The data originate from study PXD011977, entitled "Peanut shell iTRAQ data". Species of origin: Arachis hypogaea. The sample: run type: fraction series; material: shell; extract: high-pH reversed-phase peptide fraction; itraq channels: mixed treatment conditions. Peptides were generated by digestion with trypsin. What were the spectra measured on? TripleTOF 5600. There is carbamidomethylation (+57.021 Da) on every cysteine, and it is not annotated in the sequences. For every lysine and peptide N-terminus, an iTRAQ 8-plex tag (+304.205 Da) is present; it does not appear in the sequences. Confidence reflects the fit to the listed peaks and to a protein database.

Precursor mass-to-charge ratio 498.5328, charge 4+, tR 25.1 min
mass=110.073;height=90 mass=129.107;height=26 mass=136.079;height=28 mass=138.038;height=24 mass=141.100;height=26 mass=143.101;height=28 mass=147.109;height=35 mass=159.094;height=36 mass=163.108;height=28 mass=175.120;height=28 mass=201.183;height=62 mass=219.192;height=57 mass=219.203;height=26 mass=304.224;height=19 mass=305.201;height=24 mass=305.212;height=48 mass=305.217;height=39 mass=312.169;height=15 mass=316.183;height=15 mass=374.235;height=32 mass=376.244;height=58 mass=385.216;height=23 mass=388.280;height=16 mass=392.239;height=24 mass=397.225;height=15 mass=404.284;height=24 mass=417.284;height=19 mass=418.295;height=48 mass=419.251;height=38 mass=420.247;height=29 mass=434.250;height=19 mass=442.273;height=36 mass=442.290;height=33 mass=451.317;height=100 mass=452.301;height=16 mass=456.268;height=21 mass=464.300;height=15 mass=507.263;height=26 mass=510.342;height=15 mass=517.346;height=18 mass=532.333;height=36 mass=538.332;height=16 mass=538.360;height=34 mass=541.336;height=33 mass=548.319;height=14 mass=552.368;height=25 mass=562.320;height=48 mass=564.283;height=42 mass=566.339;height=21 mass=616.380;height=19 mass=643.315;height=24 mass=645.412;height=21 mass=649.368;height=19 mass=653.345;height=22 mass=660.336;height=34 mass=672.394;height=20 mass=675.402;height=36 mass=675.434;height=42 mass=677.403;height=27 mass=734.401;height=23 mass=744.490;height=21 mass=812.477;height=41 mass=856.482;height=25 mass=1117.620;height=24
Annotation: imm. H = 110.073; imm. W = 159.094; intact tag = 305.212; b1 = 376.244; y1 = 451.317; b5^2 = 456.268; y2 = 538.360; b7^2 = 541.336; b2 = 562.320; y3-NH3 = 649.368; b3 = 675.402; b4 = 812.477
Peptide call: AWLHVLGEDQSK (prob. 0.99)
PTMs: only the fixed ones
Chemical formula: C76[13C]14H143N23[15N]2O25
Cleavages seen: 8 of 11
Precursor neutral mass: 1990.102 Da